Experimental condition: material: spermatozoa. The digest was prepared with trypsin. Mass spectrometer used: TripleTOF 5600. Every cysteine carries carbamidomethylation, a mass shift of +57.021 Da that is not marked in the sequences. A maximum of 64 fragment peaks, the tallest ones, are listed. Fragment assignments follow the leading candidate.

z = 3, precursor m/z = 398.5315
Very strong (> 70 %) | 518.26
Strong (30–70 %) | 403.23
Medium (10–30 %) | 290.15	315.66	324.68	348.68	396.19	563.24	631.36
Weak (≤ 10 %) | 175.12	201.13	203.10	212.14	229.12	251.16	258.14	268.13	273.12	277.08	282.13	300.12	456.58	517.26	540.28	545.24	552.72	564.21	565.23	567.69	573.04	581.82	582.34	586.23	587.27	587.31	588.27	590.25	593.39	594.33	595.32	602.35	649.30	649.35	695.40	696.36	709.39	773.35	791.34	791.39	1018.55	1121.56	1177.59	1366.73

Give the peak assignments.
y4 = 518.26; y3 = 403.23; y2 = 290.15; b7++ = 396.19; b5 = 563.24; internal-M(ox)E = 277.08; b5++ = 282.13; y2-NH3 = 273.12; b5-H2O = 545.24; b7-H2O = 773.35; y1 = 175.12

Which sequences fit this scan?
GKM(ox)ETLDIDR 95%

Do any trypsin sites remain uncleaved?
Missed sites: 1, after K2.